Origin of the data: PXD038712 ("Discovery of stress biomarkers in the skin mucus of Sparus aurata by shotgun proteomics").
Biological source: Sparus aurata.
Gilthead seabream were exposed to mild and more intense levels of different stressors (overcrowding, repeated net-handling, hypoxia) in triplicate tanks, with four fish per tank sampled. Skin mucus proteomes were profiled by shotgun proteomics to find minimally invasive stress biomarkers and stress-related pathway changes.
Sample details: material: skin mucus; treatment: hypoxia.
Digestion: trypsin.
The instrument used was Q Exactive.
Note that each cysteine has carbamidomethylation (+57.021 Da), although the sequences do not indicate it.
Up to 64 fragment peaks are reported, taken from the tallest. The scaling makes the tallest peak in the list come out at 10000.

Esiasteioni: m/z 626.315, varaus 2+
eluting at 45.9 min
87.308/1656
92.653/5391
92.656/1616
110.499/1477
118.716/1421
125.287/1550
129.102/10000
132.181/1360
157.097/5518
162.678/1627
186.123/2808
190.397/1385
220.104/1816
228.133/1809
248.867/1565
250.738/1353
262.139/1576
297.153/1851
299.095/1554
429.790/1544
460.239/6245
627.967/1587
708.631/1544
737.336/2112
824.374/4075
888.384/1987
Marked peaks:
129.10	a2
157.10	b2
228.13	b3
262.14	y2
297.15	b4-H2O
460.24	y4
737.34	y6
824.37	y7
First choice: GVASLSYNPTDK - 0.99
Modified residues: none
Formula: C54H86N14O20
Calculated mass: 1250.6143 Da
Cleavages seen: 6 of 11